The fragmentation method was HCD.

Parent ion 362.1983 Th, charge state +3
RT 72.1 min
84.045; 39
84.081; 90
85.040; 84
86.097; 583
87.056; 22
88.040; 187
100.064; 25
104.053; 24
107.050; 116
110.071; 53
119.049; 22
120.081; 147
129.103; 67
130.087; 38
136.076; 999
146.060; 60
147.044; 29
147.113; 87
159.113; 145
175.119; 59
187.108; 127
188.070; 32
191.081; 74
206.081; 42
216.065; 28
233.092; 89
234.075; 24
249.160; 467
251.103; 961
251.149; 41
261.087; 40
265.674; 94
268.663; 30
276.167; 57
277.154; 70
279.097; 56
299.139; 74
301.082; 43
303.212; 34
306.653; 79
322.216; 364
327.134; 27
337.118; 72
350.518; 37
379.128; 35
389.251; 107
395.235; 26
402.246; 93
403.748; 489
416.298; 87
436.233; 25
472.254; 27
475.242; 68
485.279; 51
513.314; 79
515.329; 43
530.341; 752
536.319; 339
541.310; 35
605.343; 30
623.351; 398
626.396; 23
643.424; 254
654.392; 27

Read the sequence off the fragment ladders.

The precursor appears at m/z 362.1983 with charge 3+; its neutral mass is 1083.573 Da.

Starting from water plus a proton (19.018), the y series reads from the C-terminus:
y1 147.113: +128.095 = K
y2 303.212: +156.099 = R
y3 416.298: +113.086 = L/I
y4 530.341: +114.043 = N
y5 643.424: +113.083 = L/I
Going from the last y ion to the whole peptide (MH+): 441.16 = an unresolved gap

So far the sequence reads [gap 441.16]LNLRK, with masses in place of the unread parts. L stands for leucine or isoleucine, which have the same mass.

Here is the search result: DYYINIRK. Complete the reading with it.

441.16: DYY, 441.154 by calculation
The whole peptide comes to 1083.571 Da, against 1083.573 measured.

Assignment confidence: very strong, 99%
Marked peaks: 84.081: imm(K-NH3), 86.097: imm(L/I), 87.056: imm(N), 88.040: a1+, 129.103: y1-H2O+, 130.087: y1-NH3+, 136.076: imm(Y), 147.113: y1+, 249.160: internal YI-CO, 251.103: a2+, 261.087: b2-H2O+, 265.674: y4++, 277.154: internal YI, 279.097: b2+, 299.139: internal YY-CO, 303.212: y2+, 322.216: y5++, 327.134: internal YY, 395.235: y6-NH3++, 403.748: y6++, 416.298: y3+, 485.279: y7++, 513.314: y4-NH3+, 530.341: y4+, 626.396: y5-NH3+, 643.424: y5+